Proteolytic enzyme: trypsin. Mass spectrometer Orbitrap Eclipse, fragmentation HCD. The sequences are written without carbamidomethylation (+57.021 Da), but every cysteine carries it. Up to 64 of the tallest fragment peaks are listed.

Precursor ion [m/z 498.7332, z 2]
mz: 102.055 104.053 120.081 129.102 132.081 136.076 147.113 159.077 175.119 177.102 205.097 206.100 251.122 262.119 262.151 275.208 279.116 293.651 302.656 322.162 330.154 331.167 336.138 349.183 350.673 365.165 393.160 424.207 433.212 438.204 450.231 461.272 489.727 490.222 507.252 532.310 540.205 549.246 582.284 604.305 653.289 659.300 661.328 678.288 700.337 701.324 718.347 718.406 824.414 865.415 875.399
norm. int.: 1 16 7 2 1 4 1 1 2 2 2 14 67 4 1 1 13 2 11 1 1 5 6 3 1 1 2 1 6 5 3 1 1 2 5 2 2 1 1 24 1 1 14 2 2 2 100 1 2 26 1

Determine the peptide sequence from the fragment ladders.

The precursor ion at m/z 498.7332 carries charge 2+, so its neutral mass is 995.452 Da.

y fragments, read from the C-terminus, starting with one water and one proton (19.018):
y1 175.119: +156.101 = R
y2 262.151: +87.032 = S
y3 349.183: +87.032 = S
y4 450.231: +101.048 = T
y5 507.252: +57.021 = G
y6 604.305: +97.053 = P
y7 661.328: +57.023 = G
y8 718.347: +57.019 = G
y9 865.415: +147.068 = F
Mass difference, last y ion to MH+: 131.04 = M

For the b series, read from the N-terminus and start from a proton (1.007):
b2 279.116: +278.109 = a gap that could be D + Y, or F + M
b3 336.138: +57.022 = G
b4 393.160: +57.022 = G

It matches MFGGPGTSSR, which is 995.449 Da by calculation.

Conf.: 0.99
Interpreted peaks:
- 175.119: y1 +R
- 262.151: y2 +S
- 349.183: y3 +S
- 450.231: y4 +T
- 507.252: y5 +G
- 604.305: y6 +P
- 302.656: y6++
- 661.328: y7 +G
- 331.167: y7++
- 718.347: y8 +G
- 865.415: y9 +F
- 433.212: y9++
- 279.116: b2 +MF
- 336.138: b3 +G
- 393.160: b4 +G
- 293.651: y6-H2O++
- 322.162: y7-H2O++
- 700.337: y8-H2O
- 701.324: y8-NH3
- 350.673: y8-H2O++
- 424.207: y9-H2O++
- 251.122: a2
- 365.165: a4
- 489.727: precursor-H2O++
- 159.077: internal GT
- 177.102: internal FG-CO
- 205.097: internal FG
- 262.119: internal FGG
- 104.053: imm(M)
- 120.081: imm(F)